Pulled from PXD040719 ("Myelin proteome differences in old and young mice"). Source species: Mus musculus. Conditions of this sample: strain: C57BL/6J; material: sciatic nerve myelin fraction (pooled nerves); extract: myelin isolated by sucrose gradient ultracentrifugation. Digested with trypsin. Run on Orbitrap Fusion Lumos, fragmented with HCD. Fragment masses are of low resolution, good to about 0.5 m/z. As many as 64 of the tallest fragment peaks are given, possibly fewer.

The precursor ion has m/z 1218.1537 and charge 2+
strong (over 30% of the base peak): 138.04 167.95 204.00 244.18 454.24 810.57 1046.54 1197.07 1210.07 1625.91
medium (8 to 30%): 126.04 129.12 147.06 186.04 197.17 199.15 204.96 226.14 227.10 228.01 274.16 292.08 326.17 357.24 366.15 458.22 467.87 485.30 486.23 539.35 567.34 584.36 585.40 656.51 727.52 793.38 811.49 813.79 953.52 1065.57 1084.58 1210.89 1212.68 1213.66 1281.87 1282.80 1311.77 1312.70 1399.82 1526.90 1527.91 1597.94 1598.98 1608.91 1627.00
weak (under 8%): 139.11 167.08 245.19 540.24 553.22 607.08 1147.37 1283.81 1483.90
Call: (carb)-VSDIRLPEMQVSQVPEVQLPK, more likely than not
Neutral mass: 2434.293 Da
Fragment ions:
y1+: 147.06
y2+: 244.18
y3+: 357.24
y4+: 485.30
y5+: 584.36
y7+: 810.57
y18++: 1046.54
y20++: 1147.37
b4+: 458.22
b6+: 727.52
b8+: 953.52
b9+: 1084.58
b10+: 1212.68
b10++: 607.08
b11+: 1311.77
b11++: 656.51
b13+: 1526.90
b14+: 1625.91
y1-H2O+: 129.12
y2-H2O+: 226.14
y5-NH3+: 567.34
b14-NH3+: 1608.91
a14+: 1597.94
precursor-NH3++: 1210.07
y7+ M+1: 811.49
b10+ M+1: 1213.66
b11+ M+1: 1312.70
b13+ M+1: 1527.91
b14+ M+1: 1627.00